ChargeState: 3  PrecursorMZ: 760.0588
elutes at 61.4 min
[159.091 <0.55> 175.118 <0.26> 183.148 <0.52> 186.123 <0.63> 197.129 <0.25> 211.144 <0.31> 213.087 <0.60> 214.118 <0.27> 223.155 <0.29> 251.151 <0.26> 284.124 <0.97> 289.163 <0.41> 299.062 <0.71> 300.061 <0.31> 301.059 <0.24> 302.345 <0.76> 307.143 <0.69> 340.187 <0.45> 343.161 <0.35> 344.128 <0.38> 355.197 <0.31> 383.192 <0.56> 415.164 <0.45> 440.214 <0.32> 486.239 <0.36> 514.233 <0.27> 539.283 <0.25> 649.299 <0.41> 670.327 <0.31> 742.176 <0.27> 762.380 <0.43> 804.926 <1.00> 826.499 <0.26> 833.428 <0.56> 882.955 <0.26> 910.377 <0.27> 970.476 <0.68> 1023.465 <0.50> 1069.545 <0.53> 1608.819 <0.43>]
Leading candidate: MPDAVGVPIESIVHAIGEGVC(cam)K (prob. 90%)
Theoretical neutral mass: 2277.1497 Da; Precursor mass error: +2.1 ppm; Share of listed intensity explained: 48%; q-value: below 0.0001; Observed mass: 2277.155 Da; Residues the ladder does not order: M1-D3, G6-V7, P8-I12, H14-A15, G17-V20, C21-K22
Interpreted peaks: 804.93 (y15^2+), 284.12 (int. PDA), 307.14 (y2), 970.48 (y9), 383.19 (int. PDAV), 1069.55 (y10), 415.16 (b4), 340.19 (int. PIE), 762.38 (y7), 649.30 (y6), 344.13 (b3), 486.24 (a5), 343.16 (int. DAVG), 440.21 (int. PDAVG), 670.33 (b7), 514.23 (b5), 539.28 (int. PDAVGV)

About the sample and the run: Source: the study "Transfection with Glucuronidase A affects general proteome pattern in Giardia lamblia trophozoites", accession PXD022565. The origin of the sample is Giardia duodenalis assemblage B. Conditions of this sample: strain: WBC6; material: trophozoites; genotype: wild type (untransfected); medium: modified TYI-S-33. The proteins were cleaved with trypsin. The spectra come from Q Exactive HF, and fragmentation was by HCD.